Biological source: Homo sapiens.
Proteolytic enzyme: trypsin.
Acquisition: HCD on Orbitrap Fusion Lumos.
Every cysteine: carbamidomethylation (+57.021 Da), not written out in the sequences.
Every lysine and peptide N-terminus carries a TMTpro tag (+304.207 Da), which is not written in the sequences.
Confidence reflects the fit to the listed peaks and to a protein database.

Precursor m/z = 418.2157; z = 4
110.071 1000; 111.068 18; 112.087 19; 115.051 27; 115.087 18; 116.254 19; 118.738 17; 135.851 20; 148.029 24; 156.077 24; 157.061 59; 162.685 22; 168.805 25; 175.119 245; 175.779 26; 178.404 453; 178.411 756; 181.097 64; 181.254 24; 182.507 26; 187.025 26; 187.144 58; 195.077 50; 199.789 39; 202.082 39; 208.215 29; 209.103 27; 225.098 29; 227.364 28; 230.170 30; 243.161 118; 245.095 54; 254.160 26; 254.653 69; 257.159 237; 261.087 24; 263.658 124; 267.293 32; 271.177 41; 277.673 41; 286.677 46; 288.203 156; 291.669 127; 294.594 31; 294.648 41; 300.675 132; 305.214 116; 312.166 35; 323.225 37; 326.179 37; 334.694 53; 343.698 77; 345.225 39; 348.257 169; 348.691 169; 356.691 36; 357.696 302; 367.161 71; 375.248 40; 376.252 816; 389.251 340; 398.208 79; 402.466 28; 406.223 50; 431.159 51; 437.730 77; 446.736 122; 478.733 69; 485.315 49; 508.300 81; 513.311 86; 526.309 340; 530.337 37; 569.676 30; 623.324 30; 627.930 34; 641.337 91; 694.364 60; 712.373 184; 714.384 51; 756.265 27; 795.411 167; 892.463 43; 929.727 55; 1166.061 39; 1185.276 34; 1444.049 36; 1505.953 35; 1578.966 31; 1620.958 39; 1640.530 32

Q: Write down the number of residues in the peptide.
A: 12 residues long.

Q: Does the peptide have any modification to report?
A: Yes, list oxidation on M6.

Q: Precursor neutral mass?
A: Computed: 1668.834 Da. Method: (m/z − 1.00728) × 4.

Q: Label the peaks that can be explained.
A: 175.119 is y1, 288.203 is y2, 389.251 is y3, 526.309 is y4, 263.658 is y4^2+, 641.337 is y5, 712.373 is y6, 356.691 is y6^2+, 478.733 is y8^2+, 376.252 is b1, 513.311 is b2, 257.159 is b2^2+, 300.675 is b3^2+, 714.384 is b4, 357.696 is b4^2+, 406.223 is b5^2+, 271.177 is y2-17, 508.300 is y4-18, 254.653 is y4-18^2+, 623.324 is y5-18, 312.166 is y5-18^2+, 694.364 is y6-18, 795.411 is y7-64, 892.463 is y8-64, 446.736 is y8-64^2+, 291.669 is b3-18^2+, 348.691 is b4-18^2+, 348.257 is a1, 485.315 is a2, 202.082 is internal SN, 225.098 is internal HS, 245.095 is internal PM(ox), 431.159 is internal PM(ox)AD, 110.071 is H immonium, 112.087 is R-17 immonium, 305.214 is cleaved tag

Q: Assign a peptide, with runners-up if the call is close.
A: AHSNPM(ox)ADHTLR 0.99

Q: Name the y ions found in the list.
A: y1, y2, y3, y4, y5, y6 and y8.

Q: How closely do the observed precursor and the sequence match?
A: Referenced to the computed m/z of 418.2154, the error is +0.6 ppm.